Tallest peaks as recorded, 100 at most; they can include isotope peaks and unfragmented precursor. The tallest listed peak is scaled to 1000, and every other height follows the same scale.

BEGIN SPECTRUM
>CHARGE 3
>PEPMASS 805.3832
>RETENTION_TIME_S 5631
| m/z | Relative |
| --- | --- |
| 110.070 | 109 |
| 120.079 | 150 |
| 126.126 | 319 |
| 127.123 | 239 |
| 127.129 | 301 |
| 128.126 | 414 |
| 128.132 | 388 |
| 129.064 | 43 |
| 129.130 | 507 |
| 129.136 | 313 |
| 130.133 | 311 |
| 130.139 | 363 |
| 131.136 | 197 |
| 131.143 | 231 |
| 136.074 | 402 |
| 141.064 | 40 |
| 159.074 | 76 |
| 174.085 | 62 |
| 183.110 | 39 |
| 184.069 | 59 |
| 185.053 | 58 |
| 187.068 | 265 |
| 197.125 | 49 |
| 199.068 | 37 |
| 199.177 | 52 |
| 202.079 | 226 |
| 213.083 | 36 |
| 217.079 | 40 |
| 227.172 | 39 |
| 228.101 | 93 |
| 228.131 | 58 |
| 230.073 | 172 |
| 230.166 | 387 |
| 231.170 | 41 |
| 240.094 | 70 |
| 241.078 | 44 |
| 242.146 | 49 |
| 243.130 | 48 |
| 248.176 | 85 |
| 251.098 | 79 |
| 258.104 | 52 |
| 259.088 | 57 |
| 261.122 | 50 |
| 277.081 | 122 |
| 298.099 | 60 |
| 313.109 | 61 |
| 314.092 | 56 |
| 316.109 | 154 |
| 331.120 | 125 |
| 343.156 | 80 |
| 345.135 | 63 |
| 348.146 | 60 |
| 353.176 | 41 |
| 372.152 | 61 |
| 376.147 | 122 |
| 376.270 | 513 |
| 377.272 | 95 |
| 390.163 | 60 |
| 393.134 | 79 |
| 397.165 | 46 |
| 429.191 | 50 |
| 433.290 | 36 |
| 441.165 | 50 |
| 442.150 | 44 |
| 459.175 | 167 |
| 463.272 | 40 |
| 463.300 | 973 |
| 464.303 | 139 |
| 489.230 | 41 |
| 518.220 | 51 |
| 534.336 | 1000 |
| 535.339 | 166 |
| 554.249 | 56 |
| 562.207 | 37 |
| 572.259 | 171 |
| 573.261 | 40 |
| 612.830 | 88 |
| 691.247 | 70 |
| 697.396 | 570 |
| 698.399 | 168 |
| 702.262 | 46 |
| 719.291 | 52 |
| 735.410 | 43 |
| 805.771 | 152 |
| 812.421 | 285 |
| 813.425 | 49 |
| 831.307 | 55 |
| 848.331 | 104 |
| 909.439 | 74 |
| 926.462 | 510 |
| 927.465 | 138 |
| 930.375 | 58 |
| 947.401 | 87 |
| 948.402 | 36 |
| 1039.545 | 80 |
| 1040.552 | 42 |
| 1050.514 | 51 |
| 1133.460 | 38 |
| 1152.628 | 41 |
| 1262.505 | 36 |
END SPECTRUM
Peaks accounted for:
126.126,reporter
127.123,reporter
127.129,reporter
128.126,reporter
128.132,reporter
129.130,reporter
129.136,reporter
130.133,reporter
130.139,reporter
131.136,reporter
131.143,reporter
136.074,imm. Y
141.064,int(AS-H2O)
159.074,int(AS)
174.085,a2
184.069,b2-H2O
185.053,b2-NH3
187.068,int(GE)
199.068,int(SE-H2O)
199.177,int(LI-CO)
202.079,b2
217.079,int(SE)
227.172,int(LI)
228.131,int(IN)
230.073,int(ND)
230.166,cleaved tag
231.170,cleaved tag isotope
240.094,int(EQ-H2O)
241.078,int(EE-H2O)
242.146,int(QI)
243.130,int(EL)
258.104,int(EQ)
259.088,int(EE)
261.122,int(IM[Oxidation])
277.081,int(M[Oxidation]E)
298.099,int(GEE-H2O)
313.109,b3-H2O
314.092,b3-NH3
316.109,int(GEE)
331.120,b3
343.156,int(IND)
345.135,int(SEQ)
372.152,int(IM[Oxidation]E-H2O)
376.147,int(M[Oxidation]EV)
376.270,y1
377.272,y1 isotope
390.163,int(IM[Oxidation]E)
393.134,int(NDY)
429.191,int(GEEL)
441.165,b4-H2O
442.150,b4-NH3
459.175,b4
463.300,y2
464.303,y2 isotope
489.230,int(IM[Oxidation]EV)
518.220,int(EQIM[Oxidation])
534.336,y3
535.339,y3 isotope
554.249,b5-H2O
572.259,b5
573.261,b5 isotope
697.396,y4
698.399,y4 isotope
702.262,b6-NH3
719.291,b6
812.421,y5
813.425,y5 isotope
831.307,b7-NH3
848.331,b7
909.439,y6-NH3
926.462,y6
927.465,y6 isotope
930.375,b8-NH3
947.401,b8
948.402,b8 isotope
1039.545,y7
1040.552,y7 isotope
1133.460,b10
1152.628,y8
1262.505,b11
First choice: NSEQIM[Oxidation]EVGEELINDYASK[TMT6plex]
Match confidence: almost certain, 99%
Alternatives: -
Mods: oxidation on M6 and a TMT 6/10/11-plex tag on K19 | Formula: C99[13C]4H165N24[15N]O39S | Precursor error: -10.1 ppm | Bonds covered: 16 of 18 | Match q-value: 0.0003 | Protein: ER membrane protein complex subunit 2 (Emc2, Q9CRD2) | Taxon: Mus musculus | Observed mass: 2413.128 Da

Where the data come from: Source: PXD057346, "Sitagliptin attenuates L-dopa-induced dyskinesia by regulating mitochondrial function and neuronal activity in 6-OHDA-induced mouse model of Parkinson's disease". Origin (species): Mus musculus. Striatal proteins digested on S-Trap with trypsin/LysC, TMT 11-plex labelled, pooled, high-pH reversed-phase fractionated into 24 fractions; nanoLC on C18 with Orbitrap Exploris 240 plus FAIMS Pro (CV -45/-60), HCD MS/MS. Proteins were cut into peptides with trypsin. Measured on Orbitrap Exploris 240 (HCD).